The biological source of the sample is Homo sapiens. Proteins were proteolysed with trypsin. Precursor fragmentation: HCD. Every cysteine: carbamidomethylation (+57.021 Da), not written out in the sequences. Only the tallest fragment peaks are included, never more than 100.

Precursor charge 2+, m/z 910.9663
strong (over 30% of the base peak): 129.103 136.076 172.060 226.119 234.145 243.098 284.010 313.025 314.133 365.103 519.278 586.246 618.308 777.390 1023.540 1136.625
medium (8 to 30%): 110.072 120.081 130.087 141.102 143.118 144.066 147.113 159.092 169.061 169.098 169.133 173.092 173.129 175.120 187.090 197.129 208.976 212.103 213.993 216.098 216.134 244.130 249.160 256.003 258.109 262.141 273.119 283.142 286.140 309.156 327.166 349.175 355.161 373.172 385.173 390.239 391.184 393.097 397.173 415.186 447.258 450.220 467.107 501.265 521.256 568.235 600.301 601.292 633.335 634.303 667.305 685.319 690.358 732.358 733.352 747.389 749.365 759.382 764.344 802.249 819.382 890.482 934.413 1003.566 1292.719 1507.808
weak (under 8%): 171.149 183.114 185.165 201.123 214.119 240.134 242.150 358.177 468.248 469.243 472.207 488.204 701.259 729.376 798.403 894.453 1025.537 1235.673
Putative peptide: (+42.01)-EAATNGVLLYLDKEDK 0.99
Calculated monoisotopic mass: 1819.9204 Da
Intensity explained: 41%
Backbone bonds with an ion: 14 of 15
Organism: Homo sapiens
Precursor neutral mass: 1819.918 Da
Residues the ladder does not order: L9-Y10
Interpreted peaks: 243.098 [b(2)]; 586.246 [b(6)]; 129.103 [y(1)-H2O]; 172.060 [b(1)]; 314.133 [b(3)]; 1136.625 [y(9)]; 136.076 [imm. Y]; 519.278 [y(4)]; 1023.540 [y(8)]; 415.186 [b(4)]; 634.303 [y(5)]; 147.113 [y(1)]; 747.389 [y(6)]; 130.087 [y(1)-NH3]; 373.172 [y(3)-H2O]; 685.319 [b(7)]; 244.130 [y(2)-H2O]; 397.173 [b(4)-H2O]; 262.141 [y(2)]; 391.184 [y(3)]; 1292.719 [y(11)]; 273.119 [internal TNG]; 390.239 [internal LLY]; 568.235 [b(6)-H2O]; 144.066 [a(1)]; 501.265 [y(4)-H2O]; 1507.808 [y(13)]; 286.140 [a(3)]; 667.305 [b(7)-H2O]; 798.403 [b(8)]; 894.453 [b(9)-NH3]; 729.376 [y(6)-H2O]